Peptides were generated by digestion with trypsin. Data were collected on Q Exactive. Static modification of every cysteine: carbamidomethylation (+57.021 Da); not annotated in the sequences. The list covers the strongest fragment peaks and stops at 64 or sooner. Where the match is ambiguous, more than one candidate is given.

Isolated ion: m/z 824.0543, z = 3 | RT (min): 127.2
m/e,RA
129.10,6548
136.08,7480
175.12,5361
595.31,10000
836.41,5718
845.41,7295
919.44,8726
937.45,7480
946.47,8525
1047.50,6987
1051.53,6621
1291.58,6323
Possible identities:
* NARPYSFTLEEDTTSYGTYVR | probable
Calculated mass: 2469.1448 Da
Mass error: -1.5 ppm
Share of listed intensity explained: 85%
Bond coverage: 8 of 20
Precursor neutral mass: 2469.141 Da
Stretches of unproven order: N1-F7, L9-E10, E11-D12, S15-Y16, G17-V20
Peak annotations: 595.31 = y5, 919.44 = b8-H2O, 946.47 = y8, 136.08 = imm(Y), 937.45 = b8, 845.41 = y7, 1047.50 = y9, 1291.58 = y11, 836.41 = b7, 175.12 = y1